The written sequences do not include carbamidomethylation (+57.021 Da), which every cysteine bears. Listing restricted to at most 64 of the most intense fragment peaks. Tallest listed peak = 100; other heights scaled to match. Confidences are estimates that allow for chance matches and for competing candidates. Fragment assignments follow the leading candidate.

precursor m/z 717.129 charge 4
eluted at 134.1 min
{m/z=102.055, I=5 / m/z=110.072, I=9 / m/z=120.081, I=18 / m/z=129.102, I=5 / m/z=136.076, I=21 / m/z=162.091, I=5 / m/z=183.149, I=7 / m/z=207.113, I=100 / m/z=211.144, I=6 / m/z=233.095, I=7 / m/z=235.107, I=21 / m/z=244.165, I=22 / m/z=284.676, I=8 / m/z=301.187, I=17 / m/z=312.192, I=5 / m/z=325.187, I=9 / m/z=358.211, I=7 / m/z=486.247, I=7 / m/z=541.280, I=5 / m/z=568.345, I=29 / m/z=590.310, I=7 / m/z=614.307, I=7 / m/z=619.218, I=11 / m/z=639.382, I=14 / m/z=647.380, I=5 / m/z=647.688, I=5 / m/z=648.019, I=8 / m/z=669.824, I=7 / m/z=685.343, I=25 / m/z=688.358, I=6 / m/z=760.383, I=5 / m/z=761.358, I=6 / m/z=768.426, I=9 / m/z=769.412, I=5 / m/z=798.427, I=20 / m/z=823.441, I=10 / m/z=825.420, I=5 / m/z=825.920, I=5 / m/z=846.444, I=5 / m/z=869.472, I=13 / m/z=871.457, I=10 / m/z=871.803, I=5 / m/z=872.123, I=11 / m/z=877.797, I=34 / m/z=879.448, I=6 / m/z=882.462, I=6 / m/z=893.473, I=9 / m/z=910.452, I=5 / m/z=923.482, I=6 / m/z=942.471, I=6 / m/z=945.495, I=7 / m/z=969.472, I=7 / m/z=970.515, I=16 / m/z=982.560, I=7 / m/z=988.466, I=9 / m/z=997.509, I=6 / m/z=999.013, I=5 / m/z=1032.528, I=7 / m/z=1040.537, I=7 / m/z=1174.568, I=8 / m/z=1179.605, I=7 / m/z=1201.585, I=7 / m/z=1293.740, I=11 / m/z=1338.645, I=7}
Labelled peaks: 244.165 y2 +PK | 358.211 y3 +N | 568.345 y5 +PL | 284.676 y5²⁺ | 639.382 y6 +A | 768.426 y7 +E | 869.472 y8 +T | 982.560 y9 +L | 1293.740 y12 +PTL | 647.380 y12²⁺ | 893.473 y16²⁺ | 823.441 y22³⁺ | 877.797 y23³⁺ +Y | 235.107 b2 +SF | 942.471 b16²⁺ | 999.013 b17²⁺ +L | 129.102 y1-H2O | 1040.537 b18-H2O²⁺ | 207.113 a2 | 183.149 int PL-CO | 211.144 int PL | 312.192 int PTL | 325.187 int PLN | 102.055 immonium E | 110.072 immonium H | 120.081 immonium F | 136.076 immonium Y
Interpretation: SFYNELRVAPEEHPTLLTEAPLNPK (0.99)
Modifications: none | Monoisotopic mass: 2864.4709 Da | Cleavages seen: 11 of 24 | Neutral mass: 2864.487 Da

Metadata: Organism: Homo sapiens. Fragmentation method: HCD.